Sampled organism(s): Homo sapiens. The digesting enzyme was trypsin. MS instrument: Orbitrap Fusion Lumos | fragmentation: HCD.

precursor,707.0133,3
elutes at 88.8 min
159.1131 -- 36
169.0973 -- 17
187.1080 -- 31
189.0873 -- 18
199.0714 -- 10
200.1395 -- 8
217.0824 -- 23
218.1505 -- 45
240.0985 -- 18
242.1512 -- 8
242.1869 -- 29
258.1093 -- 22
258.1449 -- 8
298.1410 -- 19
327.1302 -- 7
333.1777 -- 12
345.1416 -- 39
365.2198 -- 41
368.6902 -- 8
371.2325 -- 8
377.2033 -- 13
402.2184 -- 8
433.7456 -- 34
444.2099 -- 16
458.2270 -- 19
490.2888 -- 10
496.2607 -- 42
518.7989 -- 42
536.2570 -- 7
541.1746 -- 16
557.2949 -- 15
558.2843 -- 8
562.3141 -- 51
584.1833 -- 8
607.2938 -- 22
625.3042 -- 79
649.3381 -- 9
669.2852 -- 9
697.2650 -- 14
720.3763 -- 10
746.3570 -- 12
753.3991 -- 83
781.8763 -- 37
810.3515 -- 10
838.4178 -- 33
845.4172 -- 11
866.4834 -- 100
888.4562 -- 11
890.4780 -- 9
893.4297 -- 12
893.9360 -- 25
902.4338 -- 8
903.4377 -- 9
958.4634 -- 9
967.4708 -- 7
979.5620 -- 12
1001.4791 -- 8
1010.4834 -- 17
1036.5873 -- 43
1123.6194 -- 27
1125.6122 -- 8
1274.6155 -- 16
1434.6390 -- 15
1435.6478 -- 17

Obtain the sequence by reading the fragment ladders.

Neutral mass 2118.018 Da (precursor m/z 707.0133, 3+).

y series read C-terminus first; origin at water plus a proton (19.018):
y2 218.1505: +199.1327 = a gap consistent with A + K
y3 365.2198: +147.0693 = F
y4 496.2607: +131.0409 = M
y5 625.3042: +129.0435 = E
y6 753.3991: +128.0949 = K
y7 866.4834: +113.0843 = L/I
y8 979.5620: +113.0786 = L/I
y9 1036.5873: +57.0253 = G
y10 1123.6194: +87.0321 = S
y11 1274.6155: +150.9961 = C(+47.98)
y12 1434.6390: +160.0235 = C(+57.02)
Taking the last y ion from MH+ leaves 684.39 = a gap, left open

The b-ion series, read from the N-terminus, with a start of 1.007 (one proton):
b2 187.1080: +186.1007 = a gap consistent with S + V
b4 444.2099: +257.1019 = a gap consistent with A + W, or C(+57.02) + P, or E + Q
b5 557.2949: +113.0850 = L/I
b7 845.4172: +288.1223 = a gap consistent with C(+57.02) + K

b 557.2949 plus y 1434.6390 differs from the neutral mass plus two protons by 128.10 = K

So far the sequence reads (186.1007 Da)(257.1019 Da)LKC[Carbamidomethyl]C[Trioxidation]SGLLKEMF(199.1327 Da), with masses in place of the unread parts. Any L could be I.

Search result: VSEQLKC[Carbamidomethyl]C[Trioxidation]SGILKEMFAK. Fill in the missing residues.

186.1007: VS, 186.100 by calculation
257.1019: EQ, 257.101 by calculation
199.1327: AK, 199.132 by calculation
The whole peptide comes to 2118.016 Da, against 2118.018 measured.

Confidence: very likely, 90%
Annotated peaks: 218.1505 [y2]; 365.2198 [y3]; 496.2607 [y4]; 625.3042 [y5]; 753.3991 [y6]; 377.2033 [y6^2]; 866.4834 [y7]; 433.7456 [y7^2]; 979.5620 [y8]; 490.2888 [y8^2]; 1036.5873 [y9]; 518.7989 [y9^2]; 1123.6194 [y10]; 562.3141 [y10^2]; 1274.6155 [y11]; 1434.6390 [y12]; 781.8763 [y13^2]; 838.4178 [y14^2]; 1010.4834 [y17^2]; 187.1080 [b2]; 444.2099 [b4]; 557.2949 [b5]; 845.4172 [b7]; 200.1395 [y2-18]; 607.2938 [y5-18]; 368.6902 [y6-17^2]; 893.9360 [y15-17^2]; 958.4634 [y16-17^2]; 1001.4791 [y17-18^2]; 169.0973 [b2-18]; 298.1410 [b3-18]; 159.1131 [a2]; 189.0873 [internal SE-28]; 199.0714 [internal SE-18]; 217.0824 [internal SE]; 240.0985 [internal EQ-18]; 242.1512 [internal QL]; 242.1869 [internal LK]; 258.1093 [internal EQ]; 258.1449 [internal KE]; 327.1302 [internal SEQ-18]; 345.1416 [internal SEQ]; 371.2325 [internal LKE]; 402.2184 [internal LKC[Carbamidomethyl]]; 458.2270 [internal SEQL]; 536.2570 [internal KEMF]; 1435.6478 [y12 13C]